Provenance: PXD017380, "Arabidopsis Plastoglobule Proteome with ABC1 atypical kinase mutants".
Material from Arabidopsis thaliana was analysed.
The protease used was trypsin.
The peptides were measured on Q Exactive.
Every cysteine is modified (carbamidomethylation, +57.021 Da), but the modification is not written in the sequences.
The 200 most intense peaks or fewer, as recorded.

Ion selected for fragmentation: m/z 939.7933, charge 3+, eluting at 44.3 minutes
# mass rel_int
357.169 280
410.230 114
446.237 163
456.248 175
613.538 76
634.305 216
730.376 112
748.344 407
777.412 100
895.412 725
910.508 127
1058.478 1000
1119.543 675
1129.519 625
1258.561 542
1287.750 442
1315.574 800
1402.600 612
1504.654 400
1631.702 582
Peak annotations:
446.237,y4
634.305,y6 +GM
748.344,y7 +N
895.412,y8 +F
1058.478,y9 +Y
1129.519,y10 +A
1258.561,y11 +E
1315.574,y12 +G
1402.600,y13 +S
1631.702,y16 +GAT
456.248,b4
910.508,b9
Peptide call: ENIVIGNVALYGATSGEAYFNGMAAER - 0.90
Calculated monoisotopic mass: 2816.3439 Da; Mass error: +5.0 ppm; Intensity explained: 73%; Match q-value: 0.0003